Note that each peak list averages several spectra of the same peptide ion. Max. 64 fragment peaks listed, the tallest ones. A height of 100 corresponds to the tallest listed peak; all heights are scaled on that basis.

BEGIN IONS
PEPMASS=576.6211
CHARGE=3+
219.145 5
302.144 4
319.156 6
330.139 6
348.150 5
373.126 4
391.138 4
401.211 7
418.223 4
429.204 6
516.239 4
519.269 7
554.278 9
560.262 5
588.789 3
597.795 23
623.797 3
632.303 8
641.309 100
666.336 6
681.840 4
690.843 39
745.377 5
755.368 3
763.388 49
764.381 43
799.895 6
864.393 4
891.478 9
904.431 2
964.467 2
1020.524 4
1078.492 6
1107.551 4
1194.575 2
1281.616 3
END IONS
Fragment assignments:
y3 319.156
b3-H2O 330.139
b3 348.150
int. SSSE 391.138
y4 418.223
b4-H2O 429.204
b5-H2O 516.239
y5 519.269
y10^2+ 554.278
int. PFTVD 560.262
y11-H2O^2+ 588.789
y11^2+ 597.795
y12-H2O^2+ 632.303
y12^2+ 641.309
y6 666.336
y13-H2O^2+ 681.840
y13^2+ 690.843
y7-H2O 745.377
y14-H2O^2+ 755.368
y7 763.388
y14^2+ 764.381
y15^2+ 799.895
y8 891.478
y9 1020.524
y10 1107.551
y11 1194.575
y12 1281.616
Possible identities:
* EAFVSSSEKPFTVDGK (prob. 99%)
Molecular formula: C77H118N18O27
Theoretical neutral mass: 1726.8414 Da
Explained intensity: 91%
Bonds covered: 13 of 15
Order not fixed by the main ion series: D14-K16

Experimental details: Derived from Zea mays. Fragmented using CID.